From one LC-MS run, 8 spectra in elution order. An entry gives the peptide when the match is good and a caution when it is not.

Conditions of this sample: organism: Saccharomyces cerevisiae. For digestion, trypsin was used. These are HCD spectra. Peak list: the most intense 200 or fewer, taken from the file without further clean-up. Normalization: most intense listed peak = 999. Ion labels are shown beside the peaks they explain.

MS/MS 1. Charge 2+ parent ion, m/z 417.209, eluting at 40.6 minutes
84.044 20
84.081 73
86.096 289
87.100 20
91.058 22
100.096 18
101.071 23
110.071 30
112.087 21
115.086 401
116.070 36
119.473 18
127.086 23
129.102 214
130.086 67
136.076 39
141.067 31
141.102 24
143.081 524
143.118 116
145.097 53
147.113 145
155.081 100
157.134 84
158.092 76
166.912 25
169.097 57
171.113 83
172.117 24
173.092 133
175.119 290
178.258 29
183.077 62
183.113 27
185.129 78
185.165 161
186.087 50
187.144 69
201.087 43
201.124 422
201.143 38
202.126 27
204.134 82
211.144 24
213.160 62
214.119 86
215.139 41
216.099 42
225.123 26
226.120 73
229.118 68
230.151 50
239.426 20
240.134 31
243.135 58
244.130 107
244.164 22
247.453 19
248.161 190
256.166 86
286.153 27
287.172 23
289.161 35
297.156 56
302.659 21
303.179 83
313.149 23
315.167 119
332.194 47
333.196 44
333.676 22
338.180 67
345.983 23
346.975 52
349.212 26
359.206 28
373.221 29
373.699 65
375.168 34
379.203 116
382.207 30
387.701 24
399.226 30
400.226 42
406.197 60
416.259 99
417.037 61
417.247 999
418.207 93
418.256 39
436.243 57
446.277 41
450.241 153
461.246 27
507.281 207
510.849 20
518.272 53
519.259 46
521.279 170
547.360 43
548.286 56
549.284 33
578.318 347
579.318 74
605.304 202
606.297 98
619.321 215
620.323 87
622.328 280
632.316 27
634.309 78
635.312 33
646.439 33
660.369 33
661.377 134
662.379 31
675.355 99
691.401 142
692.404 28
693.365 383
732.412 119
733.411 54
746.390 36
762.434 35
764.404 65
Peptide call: none found
Some peaks fit a peptide that may have been co-isolated: AALAASTTK, 2+, precursor 417.24. Ions: b2 143.081, y1 147.113, y2 248.161, b3 256.166, y4 436.243, y5 507.281, y6 578.318, y7 691.401, y8 762.434

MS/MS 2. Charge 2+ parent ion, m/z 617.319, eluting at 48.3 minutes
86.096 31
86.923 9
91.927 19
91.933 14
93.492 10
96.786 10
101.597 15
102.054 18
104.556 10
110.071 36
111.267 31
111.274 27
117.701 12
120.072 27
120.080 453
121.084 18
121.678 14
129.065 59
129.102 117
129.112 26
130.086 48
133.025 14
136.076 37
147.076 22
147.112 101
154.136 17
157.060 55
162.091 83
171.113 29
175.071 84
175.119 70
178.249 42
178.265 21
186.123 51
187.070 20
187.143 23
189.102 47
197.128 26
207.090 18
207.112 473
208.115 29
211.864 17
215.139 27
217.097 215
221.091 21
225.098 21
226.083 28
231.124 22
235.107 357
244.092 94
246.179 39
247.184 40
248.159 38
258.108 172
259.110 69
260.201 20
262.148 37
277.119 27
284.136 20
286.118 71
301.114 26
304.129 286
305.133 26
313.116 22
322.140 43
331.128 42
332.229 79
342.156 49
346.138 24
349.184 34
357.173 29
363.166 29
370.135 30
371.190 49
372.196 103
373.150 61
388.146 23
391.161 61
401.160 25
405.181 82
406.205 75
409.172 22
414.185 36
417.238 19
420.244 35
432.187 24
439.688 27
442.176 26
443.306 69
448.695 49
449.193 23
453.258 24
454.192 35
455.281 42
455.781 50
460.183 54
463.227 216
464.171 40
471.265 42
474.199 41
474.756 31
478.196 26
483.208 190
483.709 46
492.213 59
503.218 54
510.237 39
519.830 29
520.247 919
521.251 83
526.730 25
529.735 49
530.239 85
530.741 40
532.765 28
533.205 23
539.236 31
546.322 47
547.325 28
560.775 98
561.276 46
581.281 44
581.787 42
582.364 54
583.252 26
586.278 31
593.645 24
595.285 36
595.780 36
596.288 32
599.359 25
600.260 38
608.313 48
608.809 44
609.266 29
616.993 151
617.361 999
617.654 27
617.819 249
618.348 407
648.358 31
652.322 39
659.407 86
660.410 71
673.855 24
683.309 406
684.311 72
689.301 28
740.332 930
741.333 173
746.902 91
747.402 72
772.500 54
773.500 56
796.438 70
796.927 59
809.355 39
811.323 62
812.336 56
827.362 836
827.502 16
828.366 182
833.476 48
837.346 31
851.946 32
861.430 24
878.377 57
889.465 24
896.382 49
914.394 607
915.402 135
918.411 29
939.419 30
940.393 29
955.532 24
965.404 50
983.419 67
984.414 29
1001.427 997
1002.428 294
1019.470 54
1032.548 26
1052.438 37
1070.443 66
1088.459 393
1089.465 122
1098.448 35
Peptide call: no peptide assigned
Some peaks fit a peptide that may have been co-isolated: FSSSSGYGGGSSR, 2+, precursor 618.27. Ions: y1 175.119, b2 235.107, b3 322.140, y3 349.184, y4 406.205, b4 409.172, y5 463.227, y6 520.247, y7 683.309, y8 740.332, y9 827.362, y10 914.394, y11 1001.427, y12 1088.459

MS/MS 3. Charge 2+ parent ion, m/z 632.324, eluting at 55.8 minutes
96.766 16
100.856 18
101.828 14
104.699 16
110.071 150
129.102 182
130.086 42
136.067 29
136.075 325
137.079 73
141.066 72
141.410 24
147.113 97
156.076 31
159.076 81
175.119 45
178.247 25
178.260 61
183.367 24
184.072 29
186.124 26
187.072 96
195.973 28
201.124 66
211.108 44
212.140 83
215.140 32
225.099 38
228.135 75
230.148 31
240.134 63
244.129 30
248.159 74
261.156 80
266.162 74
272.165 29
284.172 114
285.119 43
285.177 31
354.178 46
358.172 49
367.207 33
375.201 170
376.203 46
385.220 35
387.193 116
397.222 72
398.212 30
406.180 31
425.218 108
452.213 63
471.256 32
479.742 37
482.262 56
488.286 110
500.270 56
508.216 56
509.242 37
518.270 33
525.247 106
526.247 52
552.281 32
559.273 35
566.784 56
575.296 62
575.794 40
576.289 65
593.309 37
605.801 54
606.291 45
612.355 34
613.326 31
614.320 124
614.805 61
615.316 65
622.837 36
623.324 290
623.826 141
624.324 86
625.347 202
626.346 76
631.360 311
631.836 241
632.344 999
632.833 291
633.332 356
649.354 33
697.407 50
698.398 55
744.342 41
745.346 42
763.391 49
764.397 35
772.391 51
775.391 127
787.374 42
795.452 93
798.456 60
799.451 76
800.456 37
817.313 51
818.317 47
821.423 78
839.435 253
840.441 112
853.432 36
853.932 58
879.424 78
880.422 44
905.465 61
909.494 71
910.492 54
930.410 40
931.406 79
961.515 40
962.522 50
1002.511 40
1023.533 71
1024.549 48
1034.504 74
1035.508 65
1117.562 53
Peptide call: unidentified

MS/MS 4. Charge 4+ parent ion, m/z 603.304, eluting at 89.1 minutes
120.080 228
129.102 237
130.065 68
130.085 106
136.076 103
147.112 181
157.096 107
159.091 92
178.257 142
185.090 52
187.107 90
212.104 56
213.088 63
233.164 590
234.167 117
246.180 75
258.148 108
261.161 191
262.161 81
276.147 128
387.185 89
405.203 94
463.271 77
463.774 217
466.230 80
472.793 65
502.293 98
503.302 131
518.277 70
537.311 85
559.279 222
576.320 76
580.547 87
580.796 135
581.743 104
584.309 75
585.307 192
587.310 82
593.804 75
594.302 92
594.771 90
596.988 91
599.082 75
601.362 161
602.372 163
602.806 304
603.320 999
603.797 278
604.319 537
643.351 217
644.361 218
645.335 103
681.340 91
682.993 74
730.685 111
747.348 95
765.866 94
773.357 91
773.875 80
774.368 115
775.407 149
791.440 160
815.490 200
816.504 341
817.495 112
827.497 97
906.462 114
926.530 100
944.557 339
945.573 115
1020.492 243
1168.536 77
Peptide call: unidentified

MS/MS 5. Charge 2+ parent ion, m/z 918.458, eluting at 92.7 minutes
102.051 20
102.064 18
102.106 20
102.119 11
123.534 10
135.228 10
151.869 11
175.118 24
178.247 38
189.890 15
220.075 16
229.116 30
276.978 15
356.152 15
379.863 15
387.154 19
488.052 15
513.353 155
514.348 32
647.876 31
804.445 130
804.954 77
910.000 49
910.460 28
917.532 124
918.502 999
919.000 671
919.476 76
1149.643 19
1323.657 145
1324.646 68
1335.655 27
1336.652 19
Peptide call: no confident match

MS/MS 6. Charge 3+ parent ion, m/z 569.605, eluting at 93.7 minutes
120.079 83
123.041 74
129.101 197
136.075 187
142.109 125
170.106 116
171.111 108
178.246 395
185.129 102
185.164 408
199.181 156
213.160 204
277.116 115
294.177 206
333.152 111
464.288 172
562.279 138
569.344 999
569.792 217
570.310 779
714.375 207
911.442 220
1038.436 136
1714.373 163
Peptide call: no reliable match

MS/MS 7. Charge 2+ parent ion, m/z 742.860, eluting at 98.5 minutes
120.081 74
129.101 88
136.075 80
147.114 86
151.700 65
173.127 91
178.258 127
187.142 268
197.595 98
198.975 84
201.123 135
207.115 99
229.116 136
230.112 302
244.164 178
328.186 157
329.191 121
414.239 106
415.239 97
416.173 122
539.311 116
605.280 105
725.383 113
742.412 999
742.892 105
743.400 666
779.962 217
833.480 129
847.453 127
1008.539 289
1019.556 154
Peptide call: unassigned

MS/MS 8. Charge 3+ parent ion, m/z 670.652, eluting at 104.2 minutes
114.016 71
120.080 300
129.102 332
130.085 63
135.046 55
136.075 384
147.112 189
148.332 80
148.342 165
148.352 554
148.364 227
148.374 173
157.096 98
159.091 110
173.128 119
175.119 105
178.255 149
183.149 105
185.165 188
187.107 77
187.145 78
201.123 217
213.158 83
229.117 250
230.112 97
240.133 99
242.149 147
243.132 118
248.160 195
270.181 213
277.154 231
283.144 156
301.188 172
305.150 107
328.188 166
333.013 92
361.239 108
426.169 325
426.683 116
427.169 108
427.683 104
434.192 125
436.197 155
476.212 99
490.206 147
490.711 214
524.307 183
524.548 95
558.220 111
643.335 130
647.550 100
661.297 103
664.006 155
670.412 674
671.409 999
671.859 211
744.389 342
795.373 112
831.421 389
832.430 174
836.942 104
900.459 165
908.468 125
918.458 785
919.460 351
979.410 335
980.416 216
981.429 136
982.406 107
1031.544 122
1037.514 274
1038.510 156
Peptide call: not identified